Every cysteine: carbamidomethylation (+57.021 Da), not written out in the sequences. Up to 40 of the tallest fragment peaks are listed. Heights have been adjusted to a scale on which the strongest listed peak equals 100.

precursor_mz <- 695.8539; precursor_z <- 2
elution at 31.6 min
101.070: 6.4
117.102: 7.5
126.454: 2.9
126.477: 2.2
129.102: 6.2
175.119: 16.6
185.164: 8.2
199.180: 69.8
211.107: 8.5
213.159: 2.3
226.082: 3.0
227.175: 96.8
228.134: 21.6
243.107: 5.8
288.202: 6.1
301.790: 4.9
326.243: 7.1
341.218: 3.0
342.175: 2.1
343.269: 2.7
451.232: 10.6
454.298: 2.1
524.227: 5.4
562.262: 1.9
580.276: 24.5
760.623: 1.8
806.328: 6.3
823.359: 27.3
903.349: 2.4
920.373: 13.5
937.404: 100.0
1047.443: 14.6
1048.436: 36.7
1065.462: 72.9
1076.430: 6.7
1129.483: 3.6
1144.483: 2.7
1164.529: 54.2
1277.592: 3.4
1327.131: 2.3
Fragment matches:
175.119,y1
288.202,y2
451.232,y3
580.276,y4
823.359,y6
937.404,y7
1065.462,y8
1164.529,y9
227.175,b2
326.243,b3
454.298,b4
562.262,y4-H2O
806.328,y6-NH3
920.373,y7-NH3
1047.443,y8-H2O
1048.436,y8-NH3
524.227,y8-H2O++
199.180,a2
185.164,int. LV-CO
213.159,int. LV
228.134,int. VQ
243.107,int. QN
341.218,int. LVQ
342.175,int. VQN
101.070,Imm-Q
First choice: LLVQNQDEM(+31.99)IR (90%)
PTMs: dioxidation on M9
Formula: C57H99N17O21S
Precursor mass error: +0.7 ppm
Explained intensity: 91%
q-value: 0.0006
Protein: ADP/ATP translocase (SMACR_08176, A0A8S8ZKH8)
Protein's organism: Sordaria macrospora
Precursor neutral mass: 1389.693 Da

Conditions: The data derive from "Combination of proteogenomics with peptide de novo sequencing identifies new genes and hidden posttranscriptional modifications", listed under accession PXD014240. Sample source (organism): Sordaria macrospora. Experimental condition: strain: R19027 (wild type); genotype: wild type; genome: PRJNA391581; material: mycelium; time: 7 days; medium: BMM liquid medium; method: trypsin digestion, pH 8. The digesting enzyme was trypsin.